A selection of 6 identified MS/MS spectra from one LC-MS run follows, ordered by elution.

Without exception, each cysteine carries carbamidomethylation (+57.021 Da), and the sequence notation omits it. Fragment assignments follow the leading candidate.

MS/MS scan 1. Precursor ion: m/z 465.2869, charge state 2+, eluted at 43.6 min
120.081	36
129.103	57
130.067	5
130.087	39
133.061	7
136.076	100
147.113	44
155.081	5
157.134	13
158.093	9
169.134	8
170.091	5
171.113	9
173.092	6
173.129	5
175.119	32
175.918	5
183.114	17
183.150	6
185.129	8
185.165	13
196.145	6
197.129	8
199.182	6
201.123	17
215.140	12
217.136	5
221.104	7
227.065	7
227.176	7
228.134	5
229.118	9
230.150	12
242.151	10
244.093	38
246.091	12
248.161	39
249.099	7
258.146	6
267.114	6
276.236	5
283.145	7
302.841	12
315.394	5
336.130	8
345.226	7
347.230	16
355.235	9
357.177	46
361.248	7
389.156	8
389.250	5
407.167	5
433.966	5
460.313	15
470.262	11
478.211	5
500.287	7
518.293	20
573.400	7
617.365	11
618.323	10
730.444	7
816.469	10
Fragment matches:
129.103,y_1-H2O
130.087,y_1-NH3
147.113,y_1
201.123,a_2
229.118,b_2
230.150,y_2-H2O
248.161,y_2
347.230,y_3
355.235,int. QLL
357.177,b_3
460.313,y_4
470.262,b_4
573.400,y_5
Candidates, best first:
1. IDQLLVTK - almost certain
Mods: none
Monoisotopic mass: 928.5593 Da
Mass error: -0.1 ppm
Share of listed intensity explained: 36%
Protein match: Polyamine export protein (PMI3388, B4F289)
Observed mass: 928.559 Da
Likely also present: EALVEITR (2+, m/z 465.77): y_1 175.119, y_3 389.250, y_4 518.293, y_5 617.365, y_6 730.444

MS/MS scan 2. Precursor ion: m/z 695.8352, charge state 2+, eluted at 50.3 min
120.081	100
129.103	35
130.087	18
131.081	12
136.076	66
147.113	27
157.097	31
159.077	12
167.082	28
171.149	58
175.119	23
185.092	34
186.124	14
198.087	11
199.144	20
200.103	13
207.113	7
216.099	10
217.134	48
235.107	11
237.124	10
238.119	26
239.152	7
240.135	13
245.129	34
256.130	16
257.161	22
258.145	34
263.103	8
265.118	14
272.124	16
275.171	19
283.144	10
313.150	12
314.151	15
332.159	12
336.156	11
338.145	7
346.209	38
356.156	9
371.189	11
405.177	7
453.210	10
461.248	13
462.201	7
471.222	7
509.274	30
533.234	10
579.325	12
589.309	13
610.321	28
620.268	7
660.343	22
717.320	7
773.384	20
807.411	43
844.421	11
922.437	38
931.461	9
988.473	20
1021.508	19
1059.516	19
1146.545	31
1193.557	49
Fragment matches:
120.081,imm. F
129.103,y_1-H2O
130.087,y_1-NH3
131.081,int. SA-CO
136.076,imm. Y
147.113,y_1
157.097,int. PS-CO
159.077,int. SA
167.082,int. PS-H2O
185.092,int. PS
198.087,int. SAG-H2O
200.103,int. AQ
207.113,int. AY-CO
216.099,int. SAG
217.134,a_2
235.107,int. AY
237.124,int. YT-CO
238.119,int. PSA-H2O
245.129,b_2
256.130,int. PSA
257.161,y_2-H2O
258.145,y_2-NH3
265.118,int. YT
275.171,y_2
313.150,int. PSAG
314.151,b_3-H2O
332.159,b_3
336.156,int. AYT
346.209,y_3
471.222,int. PSAGSA
509.274,y_4
610.321,y_5
773.384,y_6
844.421,y_7
931.461,y_8
988.473,y_9
1059.516,y_10
1146.545,y_11
Candidates, best first:
1. FPSAGSAYTYAQK - almost certain
Mods: none
Monoisotopic mass: 1389.6565 Da
Mass error: -0.5 ppm
Share of listed intensity explained: 66%
Protein match: Amino acid permease (PMI0843, B4ETB2)
Observed mass: 1389.656 Da
Likely also present: VVGDVDFAQASQR (2+, m/z 696.35): y_1 175.119, b_2 199.144, y_4 461.248, y_5 589.309, y_6 660.343, y_7 807.411, y_8 922.437, y_9 1021.508, y_11 1193.557

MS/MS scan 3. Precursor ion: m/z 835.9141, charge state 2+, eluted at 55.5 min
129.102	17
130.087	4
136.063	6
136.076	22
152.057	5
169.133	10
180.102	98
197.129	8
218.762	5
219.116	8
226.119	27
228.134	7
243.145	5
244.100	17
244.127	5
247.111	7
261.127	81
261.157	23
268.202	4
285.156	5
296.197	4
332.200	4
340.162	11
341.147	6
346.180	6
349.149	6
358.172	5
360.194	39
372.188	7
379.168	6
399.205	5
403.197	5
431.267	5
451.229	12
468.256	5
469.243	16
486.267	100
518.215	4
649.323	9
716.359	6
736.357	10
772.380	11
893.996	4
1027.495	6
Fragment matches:
129.102,y_1-H2O
130.087,y_1-NH3
136.076,imm. Y
197.129,b_2-CH4SO
219.116,int. M(ox)V-CO
226.119,int. PQ
243.145,y_2-H2O
244.127,y_2-NH3
247.111,int. M(ox)V
261.127,b_2
261.157,y_2
285.156,int. VNA
296.197,b_3-CH4SO
332.200,a_3
340.162,int. PQN
346.180,int. M(ox)VV
349.149,int. NAY
360.194,b_3
372.188,y_3-NH3
468.256,y_4-H2O
469.243,y_4-NH3
486.267,y_4
649.323,y_5
736.357,y_6
1027.495,y_8
Candidates, best first:
1. LM(ox)VVNAYQSYPQNK - almost certain
Mods: oxidation on M2
Monoisotopic mass: 1669.8134 Da
Mass error: +0.2 ppm
Share of listed intensity explained: 66%
Protein match: Colicin (PMIP30, B1VJ71)
Observed mass: 1669.814 Da

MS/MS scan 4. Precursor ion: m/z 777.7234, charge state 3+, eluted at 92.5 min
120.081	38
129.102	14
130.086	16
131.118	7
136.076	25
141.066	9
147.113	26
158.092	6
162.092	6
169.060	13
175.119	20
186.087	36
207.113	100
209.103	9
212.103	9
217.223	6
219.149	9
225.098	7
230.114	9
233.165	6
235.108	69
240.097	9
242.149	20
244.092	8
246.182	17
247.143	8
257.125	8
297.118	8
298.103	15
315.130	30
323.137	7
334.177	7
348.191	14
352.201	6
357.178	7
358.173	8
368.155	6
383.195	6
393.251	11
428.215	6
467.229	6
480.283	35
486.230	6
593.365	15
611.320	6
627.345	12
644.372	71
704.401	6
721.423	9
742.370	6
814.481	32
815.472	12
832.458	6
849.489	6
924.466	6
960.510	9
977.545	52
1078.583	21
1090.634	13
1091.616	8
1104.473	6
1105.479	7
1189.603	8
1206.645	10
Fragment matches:
136.076,imm. Y
158.092,a_2
169.060,b_2-NH3
175.119,y_1
186.087,b_2
297.118,b_3-H2O
298.103,b_3-NH3
315.130,b_3
334.177,int. LYG
357.178,int. NEL
428.215,b_4
627.345,y_6-NH3
644.372,y_6
814.481,y_8
960.510,y_9-NH3
977.545,y_9
1090.634,y_10
1104.473,b_10
1105.479,b_10 M+1
Candidates, best first:
1. ANELMAHSYSHLYGIPTTGLR - highly likely
Mods: none
Monoisotopic mass: 2330.1478 Da
Mass error: +0.3 ppm
Share of listed intensity explained: 37%
Protein match: Nucleotide sugar epimerase (wbnF, B4F144)
Observed mass: 2330.148 Da

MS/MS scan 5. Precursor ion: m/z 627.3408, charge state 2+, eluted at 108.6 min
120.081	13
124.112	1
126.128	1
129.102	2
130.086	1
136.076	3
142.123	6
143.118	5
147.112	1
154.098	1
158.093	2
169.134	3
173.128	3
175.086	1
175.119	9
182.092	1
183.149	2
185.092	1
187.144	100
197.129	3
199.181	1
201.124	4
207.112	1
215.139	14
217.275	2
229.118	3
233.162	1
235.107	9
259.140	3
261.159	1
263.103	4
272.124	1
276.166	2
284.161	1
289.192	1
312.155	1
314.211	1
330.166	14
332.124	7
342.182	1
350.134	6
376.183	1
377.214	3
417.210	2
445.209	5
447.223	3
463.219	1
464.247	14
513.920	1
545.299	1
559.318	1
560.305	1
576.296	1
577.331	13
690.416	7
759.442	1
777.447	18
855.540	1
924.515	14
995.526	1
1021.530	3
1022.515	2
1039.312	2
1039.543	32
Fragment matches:
120.081,imm. F
158.093,y_1-NH3
173.128,int. SL-CO
175.119,y_1
187.144,a_2
197.129,b_2-H2O
201.124,int. SL
207.112,int. FS-CO
215.139,b_2
229.118,int. ID
235.107,int. FS
259.140,y_2-NH3
263.103,int. DF
276.166,y_2
312.155,b_3-H2O
330.166,b_3
332.124,int. DFS-H2O
350.134,int. DFS
377.214,y_3
447.223,y_4-NH3
463.219,int. IDFS
464.247,y_4
559.318,y_5-H2O
560.305,y_5-NH3
577.331,y_5
690.416,y_6
759.442,y_7-H2O
777.447,y_7
924.515,y_8
1021.530,y_9-H2O
1022.515,y_9-NH3
1039.543,y_9
Candidates, best first:
1. TIDFSLISTTR - almost certain
Mods: none
Monoisotopic mass: 1252.6663 Da
Mass error: +0.6 ppm
Share of listed intensity explained: 84%
Protein match: Ribonuclease R (rnr, B4F273)
Observed mass: 1252.667 Da

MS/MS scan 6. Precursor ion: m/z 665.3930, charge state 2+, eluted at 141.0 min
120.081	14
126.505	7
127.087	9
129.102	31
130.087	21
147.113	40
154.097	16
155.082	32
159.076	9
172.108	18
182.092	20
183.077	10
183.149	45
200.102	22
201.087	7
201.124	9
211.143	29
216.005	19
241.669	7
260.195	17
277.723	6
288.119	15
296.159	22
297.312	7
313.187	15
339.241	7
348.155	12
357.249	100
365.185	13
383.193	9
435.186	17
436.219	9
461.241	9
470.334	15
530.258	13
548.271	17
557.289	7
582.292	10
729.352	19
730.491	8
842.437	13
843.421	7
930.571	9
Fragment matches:
120.081,imm. F
129.102,y_1-H2O
130.087,y_1-NH3
147.113,y_1
159.076,int. SA
172.108,a_2
182.092,b_2-H2O
183.077,b_2-NH3
183.149,int. IP-CO
200.102,b_2
201.087,int. AE
201.124,int. LS
211.143,int. IP
260.195,y_2
288.119,int. SAE
296.159,b_3-NH3
313.187,b_3
339.241,y_3-H2O
348.155,int. AEF
357.249,y_3
383.193,b_4-NH3
435.186,int. SAEF
461.241,int. AEFI
470.334,y_4
582.292,b_6-H2O
729.352,b_7-H2O
730.491,y_6
842.437,b_8-H2O
843.421,b_8-NH3
930.571,y_8
Candidates, best first:
1. QALSAEFIIPIK - almost certain
Mods: none
Monoisotopic mass: 1328.7704 Da
Mass error: +0.8 ppm
Share of listed intensity explained: 78%
Protein match: Transcriptional regulator (PMI0982, B4EVK6)
Observed mass: 1328.771 Da

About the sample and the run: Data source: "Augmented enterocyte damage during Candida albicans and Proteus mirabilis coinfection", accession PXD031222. The study's record names Candida albicans and Proteus mirabilis HI4320. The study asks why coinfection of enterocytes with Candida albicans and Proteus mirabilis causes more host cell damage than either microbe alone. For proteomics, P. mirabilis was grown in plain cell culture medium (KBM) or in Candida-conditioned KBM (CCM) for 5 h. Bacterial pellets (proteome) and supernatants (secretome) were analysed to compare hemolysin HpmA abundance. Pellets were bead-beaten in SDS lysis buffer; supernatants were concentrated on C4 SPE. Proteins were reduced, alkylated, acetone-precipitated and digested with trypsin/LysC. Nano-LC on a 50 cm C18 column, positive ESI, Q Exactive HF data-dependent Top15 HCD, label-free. Experimental condition: strain: HI4320; medium: KBM cell culture medium; treatment: none (unconditioned medium); time: 5 h. Digestion was done with trypsin. Run on Q Exactive HF.